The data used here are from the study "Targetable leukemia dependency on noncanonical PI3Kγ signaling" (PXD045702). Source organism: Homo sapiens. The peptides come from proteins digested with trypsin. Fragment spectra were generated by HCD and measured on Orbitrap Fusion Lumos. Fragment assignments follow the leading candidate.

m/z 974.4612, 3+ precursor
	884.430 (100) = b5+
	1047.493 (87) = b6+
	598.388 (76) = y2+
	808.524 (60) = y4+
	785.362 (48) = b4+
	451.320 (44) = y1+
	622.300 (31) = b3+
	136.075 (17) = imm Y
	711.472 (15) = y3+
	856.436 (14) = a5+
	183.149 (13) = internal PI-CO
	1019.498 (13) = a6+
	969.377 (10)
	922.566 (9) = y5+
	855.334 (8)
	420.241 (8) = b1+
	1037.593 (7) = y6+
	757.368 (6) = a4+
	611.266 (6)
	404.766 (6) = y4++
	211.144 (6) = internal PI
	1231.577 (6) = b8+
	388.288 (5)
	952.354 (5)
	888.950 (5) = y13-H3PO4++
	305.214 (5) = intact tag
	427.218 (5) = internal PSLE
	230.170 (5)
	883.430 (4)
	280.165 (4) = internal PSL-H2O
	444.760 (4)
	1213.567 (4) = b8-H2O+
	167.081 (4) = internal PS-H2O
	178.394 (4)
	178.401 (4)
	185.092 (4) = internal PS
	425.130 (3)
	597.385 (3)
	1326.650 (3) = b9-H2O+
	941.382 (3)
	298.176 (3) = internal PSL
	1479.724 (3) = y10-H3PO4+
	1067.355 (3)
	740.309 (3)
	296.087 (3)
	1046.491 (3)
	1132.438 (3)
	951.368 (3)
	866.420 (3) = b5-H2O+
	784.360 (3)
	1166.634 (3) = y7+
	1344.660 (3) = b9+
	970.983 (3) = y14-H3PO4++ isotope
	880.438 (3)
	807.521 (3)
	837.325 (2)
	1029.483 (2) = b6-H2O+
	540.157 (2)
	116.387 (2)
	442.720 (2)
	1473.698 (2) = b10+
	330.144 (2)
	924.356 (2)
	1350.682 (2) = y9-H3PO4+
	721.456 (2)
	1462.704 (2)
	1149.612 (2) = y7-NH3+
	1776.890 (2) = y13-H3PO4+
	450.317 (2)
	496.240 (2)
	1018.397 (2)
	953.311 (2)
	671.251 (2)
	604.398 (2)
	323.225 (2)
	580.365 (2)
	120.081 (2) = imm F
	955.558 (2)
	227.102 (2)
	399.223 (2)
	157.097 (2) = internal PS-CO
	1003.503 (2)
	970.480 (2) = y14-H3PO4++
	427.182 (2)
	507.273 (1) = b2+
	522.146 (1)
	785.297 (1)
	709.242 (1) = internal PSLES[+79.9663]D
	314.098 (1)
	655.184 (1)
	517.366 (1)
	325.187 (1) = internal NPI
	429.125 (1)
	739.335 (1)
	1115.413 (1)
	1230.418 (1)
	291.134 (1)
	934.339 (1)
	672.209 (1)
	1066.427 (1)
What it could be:
1. [+304.2071]-DSDYVYPSLES[+79.9663]DEDNPIFK[+304.2071]	0.99
Error: +2.2 ppm | Intensity explained: 81% | From protein: Lysine-specific demethylase PHF2 (PHF2, O75151) | Residues: 872-890 | Precursor neutral mass: 2920.362 Da | Residues whose order the peaks leave open: P7-S8, S11-D12